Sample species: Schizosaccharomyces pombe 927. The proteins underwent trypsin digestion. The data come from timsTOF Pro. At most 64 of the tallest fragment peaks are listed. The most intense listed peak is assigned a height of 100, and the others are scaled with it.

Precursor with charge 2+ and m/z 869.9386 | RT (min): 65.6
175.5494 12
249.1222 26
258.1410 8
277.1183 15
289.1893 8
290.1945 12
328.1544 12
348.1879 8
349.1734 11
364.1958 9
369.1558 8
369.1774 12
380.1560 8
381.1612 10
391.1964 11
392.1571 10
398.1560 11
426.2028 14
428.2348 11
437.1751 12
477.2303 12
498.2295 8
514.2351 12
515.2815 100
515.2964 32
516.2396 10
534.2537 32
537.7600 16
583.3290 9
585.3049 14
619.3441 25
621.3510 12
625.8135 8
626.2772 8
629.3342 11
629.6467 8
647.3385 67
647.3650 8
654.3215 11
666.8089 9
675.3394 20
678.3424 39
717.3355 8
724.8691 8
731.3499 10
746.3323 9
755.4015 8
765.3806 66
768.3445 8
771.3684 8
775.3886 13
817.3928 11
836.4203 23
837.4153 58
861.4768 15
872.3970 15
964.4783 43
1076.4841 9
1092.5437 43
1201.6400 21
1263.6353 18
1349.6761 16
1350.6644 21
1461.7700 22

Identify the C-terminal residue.
K (lysine).

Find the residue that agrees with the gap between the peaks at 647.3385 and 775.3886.
The difference is 128.0501, which corresponds to glutamine (Q), residue mass 128.0586.

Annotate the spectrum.
289.1893	y3 +AAK
515.2815	y5 +PE
678.3424	y6 +Y
765.3806	y7 +S
836.4203	y8 +A
964.4783	y9 +Q
1092.5437	y10 +Q
1349.6761	y13 +SGI
675.3394	y13++
277.1183	b2 +EF
477.2303	b4 +IS
534.2537	b5 +G
647.3385	b6 +I
775.3886	b7 +Q
537.7600	y10-H2O++
516.2396	b5-H2O
629.3342	b6-H2O
249.1222	a2
619.3441	a6
369.1774	internal PEAA

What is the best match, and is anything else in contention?
EFISGIQQASYPEAAK
Conf.: high
Also possible: nothing close

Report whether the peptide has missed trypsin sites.
None were missed.

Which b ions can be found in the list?
b2, b4, b5, b6 and b7.

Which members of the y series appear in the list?
y3, y5, y6, y7, y8, y9, y10 and y13.